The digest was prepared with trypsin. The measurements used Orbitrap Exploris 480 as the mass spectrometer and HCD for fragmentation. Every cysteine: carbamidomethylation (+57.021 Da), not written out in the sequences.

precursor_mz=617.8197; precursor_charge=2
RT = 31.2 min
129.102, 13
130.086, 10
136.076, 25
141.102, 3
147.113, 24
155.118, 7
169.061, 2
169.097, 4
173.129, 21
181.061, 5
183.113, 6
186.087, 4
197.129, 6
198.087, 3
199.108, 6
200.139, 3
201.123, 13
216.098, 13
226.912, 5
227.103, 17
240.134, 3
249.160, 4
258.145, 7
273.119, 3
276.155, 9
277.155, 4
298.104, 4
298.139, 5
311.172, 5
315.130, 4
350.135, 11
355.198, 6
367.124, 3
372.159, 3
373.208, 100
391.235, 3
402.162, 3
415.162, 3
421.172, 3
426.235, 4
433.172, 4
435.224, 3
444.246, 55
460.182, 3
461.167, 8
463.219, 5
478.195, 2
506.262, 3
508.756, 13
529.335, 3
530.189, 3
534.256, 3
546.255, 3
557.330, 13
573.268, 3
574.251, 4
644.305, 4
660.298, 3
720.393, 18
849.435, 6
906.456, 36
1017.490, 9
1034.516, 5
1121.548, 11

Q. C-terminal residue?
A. The residue is lysine (K).

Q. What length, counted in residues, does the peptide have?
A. 11 amino acid residues.

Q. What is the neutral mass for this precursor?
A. That works out to 1233.625 Da: (m/z − 1.00728) × 2.

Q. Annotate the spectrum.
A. 147.113 [y1]; 276.155 [y2]; 373.208 [y3]; 444.246 [y4]; 557.330 [y5]; 720.393 [y6]; 849.435 [y7]; 906.456 [y8]; 1034.516 [y9]; 1121.548 [y10]; 201.123 [b2]; 129.102 [y1-H2O]; 130.086 [y1-NH3]; 258.145 [y2-H2O]; 355.198 [y3-H2O]; 426.235 [y4-H2O]; 1017.490 [y9-NH3]; 508.756 [y9-H2O++]; 183.113 [b2-H2O]; 311.172 [b3-H2O]; 660.298 [b6-H2O]; 173.129 [a2]; 141.102 [int(AP-CO)]; 169.097 [int(AP)]; 186.087 [int(QG)]; 198.087 [int(SQ-H2O)]; 199.108 [int(PE-CO)]; 216.098 [int(SQ)]; 227.103 [int(PE)]; 249.160 [int(YI-CO)]; 273.119 [int(SQG)]; 277.155 [int(YI)]; 298.139 [int(APE)]; 315.130 [int(QGE)]; 350.135 [int(GEY)]; 402.162 [int(SQGE)]; 463.219 [int(GEYI)]; 478.195 [int(QGEY)]; 136.076 [immonium Y]

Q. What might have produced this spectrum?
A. LSQGEYIAPEK (0.99)

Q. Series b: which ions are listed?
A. b2.